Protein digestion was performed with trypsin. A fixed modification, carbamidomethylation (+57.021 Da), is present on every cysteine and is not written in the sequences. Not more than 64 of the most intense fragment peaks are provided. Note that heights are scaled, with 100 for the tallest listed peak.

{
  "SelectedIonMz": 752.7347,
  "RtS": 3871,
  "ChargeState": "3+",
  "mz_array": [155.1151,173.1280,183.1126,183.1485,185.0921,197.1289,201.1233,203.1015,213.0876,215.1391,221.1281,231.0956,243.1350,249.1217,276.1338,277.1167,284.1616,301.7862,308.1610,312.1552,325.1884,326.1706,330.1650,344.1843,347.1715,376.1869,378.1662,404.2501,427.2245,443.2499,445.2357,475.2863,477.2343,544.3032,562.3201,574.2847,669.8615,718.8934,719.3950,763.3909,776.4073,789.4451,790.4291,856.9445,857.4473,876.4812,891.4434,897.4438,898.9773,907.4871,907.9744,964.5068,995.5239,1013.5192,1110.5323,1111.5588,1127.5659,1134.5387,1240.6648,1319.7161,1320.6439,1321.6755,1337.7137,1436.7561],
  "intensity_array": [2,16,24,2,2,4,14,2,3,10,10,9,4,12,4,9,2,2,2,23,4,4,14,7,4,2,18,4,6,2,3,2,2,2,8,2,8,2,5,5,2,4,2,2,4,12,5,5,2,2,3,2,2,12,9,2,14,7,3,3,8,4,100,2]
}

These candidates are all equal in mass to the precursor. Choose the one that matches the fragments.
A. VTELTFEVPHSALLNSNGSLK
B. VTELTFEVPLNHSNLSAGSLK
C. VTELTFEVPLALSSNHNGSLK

Answer: B (VTELTFEVPLNHSNLSAGSLK).

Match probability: 0.99
Fragment ions: {"1337.7137": "y13", "183.1126": "b2-H2O", "312.1552": "b3-H2O", "378.1662": "internal-TFE", "173.1280": "a2", "330.1650": "b3", "1127.5659": "y11", "201.1233": "b2", "249.1217": "internal-TF", "876.4812": "y9", "215.1391": "internal-LT", "221.1281": "internal-TF-CO", "231.0956": "internal-TE", "277.1167": "internal-FE", "562.3201": "y6", "891.4434": "b16^2+", "326.1706": "internal-EVP", "197.1289": "internal-VP", "243.1350": "internal-EL", "325.1884": "internal-PLN", "404.2501": "y4", "789.4451": "y8", "1240.6648": "y12", "1319.7161": "y13-H2O", "213.0876": "internal-TE-H2O", "376.1869": "internal-FEV", "718.8934": "y14^2+", "203.1015": "internal-TE-CO", "544.3032": "b5", "308.1610": "internal-EVP-H2O", "443.2499": "b4", "907.4871": "y17^2+", "477.2343": "internal-TFEV", "856.9445": "y16^2+", "995.5239": "y10-H2O", "475.2863": "y5"}